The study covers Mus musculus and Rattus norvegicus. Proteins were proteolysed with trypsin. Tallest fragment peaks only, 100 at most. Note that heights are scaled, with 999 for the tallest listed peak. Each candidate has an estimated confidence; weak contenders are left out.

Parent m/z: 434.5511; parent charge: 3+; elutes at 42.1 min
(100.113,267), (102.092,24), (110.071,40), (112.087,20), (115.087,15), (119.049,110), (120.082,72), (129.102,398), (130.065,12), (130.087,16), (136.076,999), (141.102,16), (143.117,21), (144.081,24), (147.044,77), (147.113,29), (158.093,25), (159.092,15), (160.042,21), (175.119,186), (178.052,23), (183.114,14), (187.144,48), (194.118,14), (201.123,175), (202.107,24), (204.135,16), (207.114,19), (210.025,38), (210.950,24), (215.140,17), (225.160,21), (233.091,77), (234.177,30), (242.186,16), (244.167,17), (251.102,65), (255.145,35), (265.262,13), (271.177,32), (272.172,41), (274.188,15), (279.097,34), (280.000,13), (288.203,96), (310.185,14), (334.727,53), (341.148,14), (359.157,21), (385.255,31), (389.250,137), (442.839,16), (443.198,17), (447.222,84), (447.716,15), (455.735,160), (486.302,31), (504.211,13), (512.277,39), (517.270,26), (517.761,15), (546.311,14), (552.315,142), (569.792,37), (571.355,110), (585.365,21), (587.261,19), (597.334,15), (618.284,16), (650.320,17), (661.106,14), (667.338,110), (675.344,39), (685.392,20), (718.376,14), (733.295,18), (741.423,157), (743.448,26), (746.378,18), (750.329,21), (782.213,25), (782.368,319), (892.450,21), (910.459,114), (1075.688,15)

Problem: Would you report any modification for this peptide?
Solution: No modifications to list.

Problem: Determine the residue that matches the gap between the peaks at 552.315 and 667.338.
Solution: Gap 115.023: aspartate (D), residue mass 115.027.

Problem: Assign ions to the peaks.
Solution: 112.09 [immonium R-NH3], 136.08 [immonium Y], 158.09 [y1-NH3], 175.12 [y1], 187.14 [int TL-CO], 215.14 [int TL], 242.19 [int IK], 251.10 [a2], 271.18 [y2-NH3], 279.10 [b2], 288.20 [y2], 359.16 [int KDD], 389.25 [y3], 447.22 [y7-NH3²⁺], 455.74 [y7²⁺], 512.28 [y8²⁺], 552.32 [y4], 569.79 [y9²⁺], 650.32 [y5-NH3], 667.34 [y5], 750.33 [b6], 782.37 [y6], 892.45 [y7-H2O], 910.46 [y7]

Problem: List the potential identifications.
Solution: YDIKDDYTLR (prob. 99%)

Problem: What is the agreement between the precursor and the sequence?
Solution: Error in ppm: +1.2 (calculated m/z 434.5506).

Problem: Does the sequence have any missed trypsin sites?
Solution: 1; cleavage was missed after K4.

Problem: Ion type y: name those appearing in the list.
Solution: y1, y2, y3, y4, y5, y6, y7, y8 and y9.

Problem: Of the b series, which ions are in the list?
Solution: b2 and b6.